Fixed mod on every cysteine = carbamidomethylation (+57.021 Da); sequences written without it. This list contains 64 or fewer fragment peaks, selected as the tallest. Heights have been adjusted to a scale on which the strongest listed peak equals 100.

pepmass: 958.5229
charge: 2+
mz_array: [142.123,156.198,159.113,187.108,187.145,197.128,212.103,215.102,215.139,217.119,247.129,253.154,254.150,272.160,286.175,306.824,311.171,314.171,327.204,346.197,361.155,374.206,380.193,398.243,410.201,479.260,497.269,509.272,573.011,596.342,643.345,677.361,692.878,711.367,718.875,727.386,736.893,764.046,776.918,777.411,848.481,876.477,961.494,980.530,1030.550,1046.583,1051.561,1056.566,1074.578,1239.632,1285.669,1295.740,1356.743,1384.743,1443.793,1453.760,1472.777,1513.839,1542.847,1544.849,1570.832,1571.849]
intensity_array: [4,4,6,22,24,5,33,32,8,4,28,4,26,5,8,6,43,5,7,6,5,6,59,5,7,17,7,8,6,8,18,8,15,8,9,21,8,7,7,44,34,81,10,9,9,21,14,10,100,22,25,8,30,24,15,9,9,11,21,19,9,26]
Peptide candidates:
1) LTGMAFRVPTPNVSVVDL (confidence 99%)
Modified residues: none; Monoisotopic mass: 1915.0237 Da; Intensity explained: 72%; Cleavages seen: 11 of 17; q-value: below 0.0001; Observed mass: 1915.031 Da; Order not shown by the fragments: L1-T2, A5-F6, P9-T10, P11-N12, S14-V15, D17-L18
Marked peaks: [(247.129, "y2"), (346.197, "y3"), (1295.740, "y12"), (1513.839, "y14"), (215.139, "b2"), (272.160, "b3"), (777.411, "b7"), (876.477, "b8"), (1074.578, "b10"), (1285.669, "b12"), (643.345, "b12 2+"), (1384.743, "b13"), (692.878, "b13 2+"), (1570.832, "b15"), (727.386, "y7-H2O"), (197.128, "b2-H2O"), (254.150, "b3-H2O"), (1056.566, "b10-H2O"), (1453.760, "b14-H2O"), (776.918, "b15-H2O 2+"), (187.145, "a2"), (848.481, "a8"), (1046.583, "a10"), (1356.743, "a13"), (1542.847, "a15"), (159.113, "internal VS-CO"), (187.108, "internal VS"), (212.103, "internal PN"), (215.102, "internal VD"), (286.175, "internal VSV"), (311.171, "internal PNV"), (314.171, "internal VVD"), (361.155, "internal TGMA"), (410.201, "internal PTPN"), (497.269, "internal PNVSV"), (509.272, "internal PTPNV"), (596.342, "internal PNVSVV")]

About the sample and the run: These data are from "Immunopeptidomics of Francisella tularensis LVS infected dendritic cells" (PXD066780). No protease was used to prepare these peptides. The mass spectrometer was Q Exactive.